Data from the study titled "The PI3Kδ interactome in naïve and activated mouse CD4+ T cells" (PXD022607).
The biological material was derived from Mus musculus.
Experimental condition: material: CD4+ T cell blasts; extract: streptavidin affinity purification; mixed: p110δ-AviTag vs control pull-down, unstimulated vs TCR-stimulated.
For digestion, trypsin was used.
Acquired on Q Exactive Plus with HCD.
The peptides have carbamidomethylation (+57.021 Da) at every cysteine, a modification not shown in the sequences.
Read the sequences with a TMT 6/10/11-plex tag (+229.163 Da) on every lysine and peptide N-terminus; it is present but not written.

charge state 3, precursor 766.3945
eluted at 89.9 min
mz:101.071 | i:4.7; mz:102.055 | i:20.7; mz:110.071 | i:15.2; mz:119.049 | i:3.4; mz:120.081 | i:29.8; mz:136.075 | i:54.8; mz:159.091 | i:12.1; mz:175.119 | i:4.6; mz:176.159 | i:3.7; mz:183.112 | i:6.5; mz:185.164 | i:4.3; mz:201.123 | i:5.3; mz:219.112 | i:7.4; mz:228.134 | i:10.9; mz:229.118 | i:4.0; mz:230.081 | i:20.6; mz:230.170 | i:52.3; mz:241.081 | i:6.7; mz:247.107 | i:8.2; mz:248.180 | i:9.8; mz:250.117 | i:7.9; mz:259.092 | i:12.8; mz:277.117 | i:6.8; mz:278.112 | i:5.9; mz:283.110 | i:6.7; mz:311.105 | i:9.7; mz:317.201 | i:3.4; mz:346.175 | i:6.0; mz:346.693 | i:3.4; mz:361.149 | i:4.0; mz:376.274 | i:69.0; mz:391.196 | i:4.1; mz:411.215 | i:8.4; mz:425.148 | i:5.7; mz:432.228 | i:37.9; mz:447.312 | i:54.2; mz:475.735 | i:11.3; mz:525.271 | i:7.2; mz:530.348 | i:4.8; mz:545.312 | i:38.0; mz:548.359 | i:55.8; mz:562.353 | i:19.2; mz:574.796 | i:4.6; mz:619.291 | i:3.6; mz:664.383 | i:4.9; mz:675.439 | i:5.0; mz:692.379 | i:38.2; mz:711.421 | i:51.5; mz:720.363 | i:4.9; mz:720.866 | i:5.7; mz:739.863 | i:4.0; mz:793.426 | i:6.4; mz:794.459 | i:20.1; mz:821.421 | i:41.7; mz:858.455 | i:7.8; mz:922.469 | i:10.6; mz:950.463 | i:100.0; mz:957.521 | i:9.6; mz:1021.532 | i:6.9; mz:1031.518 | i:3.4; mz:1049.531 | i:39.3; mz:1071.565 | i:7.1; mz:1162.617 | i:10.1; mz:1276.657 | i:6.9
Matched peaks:
ion	m/z
y_1+ +K	376.274
y_2+ +A	447.312
y_3+ +T	548.359
y_4+ +Y	711.421
y_5+ +M(ox)	858.455
b_1+ +S	317.201
b_2+ +D	432.228
b_3+ +I	545.312
b_4+ +F	692.379
b_5+ +E	821.421
b_6+ +E	950.463
b_7+ +V	1049.531
b_8+ +L	1162.617
b_9+ +N	1276.657
y_3-H2O+	530.348
y_5-CH4SO+	794.459
y_6-CH4SO+	957.521
y_7-CH4SO+	1071.565
b_7-H2O+	1031.518
a_4+	664.383
a_5+	793.426
a_6+	922.469
a_7+	1021.532
internal DI-CO	201.123
internal LN	228.134
internal DI	229.118
internal EE-H2O	241.081
internal NY-CO	250.117
internal EE	259.092
internal FE	277.117
internal NY	278.112
internal YM(ox)-CO	283.110
internal YM(ox)	311.105
internal LNY	391.196
internal NYM(ox)	425.148
immonium E	102.055
immonium F	120.081
immonium Y	136.075
intact tag	230.170
Candidate sequences: {"SDIFEEVLNYM(ox)YTAK": 0.99}
Molecular formula: C99[13C]8H163N19[15N]2O32S; Calculated monoisotopic mass: 2296.1703 Da; Backbone bonds with an ion: 14 of 14; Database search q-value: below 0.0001; Protein match: Zinc finger and BTB domain-containing protein 14 (Zbtb14, Q08376); Residues: 83-97; Neutral mass: 2296.162 Da